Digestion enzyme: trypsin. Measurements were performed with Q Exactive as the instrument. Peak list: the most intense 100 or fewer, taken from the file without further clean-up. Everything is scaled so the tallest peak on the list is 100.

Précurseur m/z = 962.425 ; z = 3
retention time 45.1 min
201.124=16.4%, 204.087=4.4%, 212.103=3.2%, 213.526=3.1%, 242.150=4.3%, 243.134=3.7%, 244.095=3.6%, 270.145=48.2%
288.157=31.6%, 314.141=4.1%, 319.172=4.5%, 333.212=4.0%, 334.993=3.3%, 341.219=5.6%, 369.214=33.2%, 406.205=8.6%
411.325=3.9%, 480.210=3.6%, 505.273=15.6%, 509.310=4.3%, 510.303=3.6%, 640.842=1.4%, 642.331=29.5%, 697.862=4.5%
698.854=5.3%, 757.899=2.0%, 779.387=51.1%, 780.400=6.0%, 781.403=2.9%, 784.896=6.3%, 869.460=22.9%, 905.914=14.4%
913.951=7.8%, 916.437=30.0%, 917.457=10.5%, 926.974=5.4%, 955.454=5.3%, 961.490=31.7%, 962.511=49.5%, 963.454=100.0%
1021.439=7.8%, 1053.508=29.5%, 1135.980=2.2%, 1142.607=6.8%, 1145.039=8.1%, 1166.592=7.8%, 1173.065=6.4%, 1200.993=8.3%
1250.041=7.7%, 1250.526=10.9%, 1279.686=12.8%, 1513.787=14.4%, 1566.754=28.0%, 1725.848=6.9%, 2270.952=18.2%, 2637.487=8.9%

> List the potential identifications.
* SVTVVEDDDDEDGDDLLHHHHVSGSR, probability 99%

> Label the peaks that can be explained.
201.124	internal-VT
270.145	b3-H2O
288.157	b3
319.172	y3
369.214	b4-H2O
406.205	y4
505.273	y5
642.331	y6
697.862	y12^2
779.387	y7
905.914	y16^2
916.437	y8
1053.508	y9
1135.980	y20^2
1166.592	y10
1250.041	y22^2
1279.686	y11
1566.754	y14
2270.952	y20

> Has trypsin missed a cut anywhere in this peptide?
Missed cleavages: none.

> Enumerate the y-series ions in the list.
y3, y4, y5, y6, y7, y8, y9, y10, y11, y12, y14, y16, y20 and y22.